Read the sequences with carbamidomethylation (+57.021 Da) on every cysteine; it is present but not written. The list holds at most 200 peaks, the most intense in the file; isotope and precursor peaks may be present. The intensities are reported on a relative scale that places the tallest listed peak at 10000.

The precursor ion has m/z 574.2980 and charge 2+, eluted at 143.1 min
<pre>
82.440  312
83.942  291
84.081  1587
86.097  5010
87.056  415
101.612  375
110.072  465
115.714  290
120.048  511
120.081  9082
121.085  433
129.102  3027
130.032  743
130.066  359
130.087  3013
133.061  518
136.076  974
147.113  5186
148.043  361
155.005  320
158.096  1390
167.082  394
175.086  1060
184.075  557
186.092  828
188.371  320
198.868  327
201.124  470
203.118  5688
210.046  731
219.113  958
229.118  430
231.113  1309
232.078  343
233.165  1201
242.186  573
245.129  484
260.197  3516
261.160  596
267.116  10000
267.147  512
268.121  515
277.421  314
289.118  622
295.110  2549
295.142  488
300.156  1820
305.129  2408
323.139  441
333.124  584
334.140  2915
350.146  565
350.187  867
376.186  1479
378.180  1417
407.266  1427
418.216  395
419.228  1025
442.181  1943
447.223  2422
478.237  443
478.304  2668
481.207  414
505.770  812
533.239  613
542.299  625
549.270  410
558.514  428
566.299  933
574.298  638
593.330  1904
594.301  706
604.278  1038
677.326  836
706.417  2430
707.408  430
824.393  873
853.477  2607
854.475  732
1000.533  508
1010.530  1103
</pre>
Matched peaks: [(147.113, "y_1"), (260.197, "y_2"), (407.266, "y_3"), (478.304, "y_4"), (593.330, "y_5"), (706.417, "y_6"), (853.477, "y_7"), (295.110, "b_2"), (442.181, "b_3"), (129.102, "y_1-H2O"), (130.087, "y_1-NH3"), (242.186, "y_2-H2O"), (231.113, "b_2-CH4SO"), (378.180, "b_3-CH4SO"), (677.326, "b_6-CH4SO"), (824.393, "b_7-CH4SO"), (120.048, "a_1"), (267.116, "a_2"), (542.299, "prec-CH4SO++"), (574.298, "prec++"), (201.124, "internal-LD-CO"), (219.113, "internal-AF"), (229.118, "internal-LD"), (233.165, "internal-FL-CO"), (261.160, "internal-FL"), (295.142, "internal-FF"), (300.156, "internal-LDA"), (334.140, "internal-DAF"), (376.186, "internal-FLD"), (447.223, "internal-FLDA"), (84.081, "Imm-K-NH3"), (86.097, "Imm-L/I"), (120.081, "Imm-F"), (121.085, "Imm-F M+1"), (268.121, "a_2 M+1"), (854.475, "y_7 M+1")]
Top hit: M[Oxidation]FFLDAFLK (99%)
Mods: oxidation on M1 | Elemental formula: C57H82N10O13S | Monoisotopic mass: 1146.5784 Da | Share of listed intensity explained: 70% | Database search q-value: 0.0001 | Protein match: Innexin (inx-13, O44887) | Species: Caenorhabditis elegans

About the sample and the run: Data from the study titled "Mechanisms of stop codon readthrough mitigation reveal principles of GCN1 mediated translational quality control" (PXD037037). Organisms in this study: Caenorhabditis elegans and Homo sapiens. Digestion was done with trypsin. The measurements used Q Exactive HF as the mass spectrometer and HCD for fragmentation.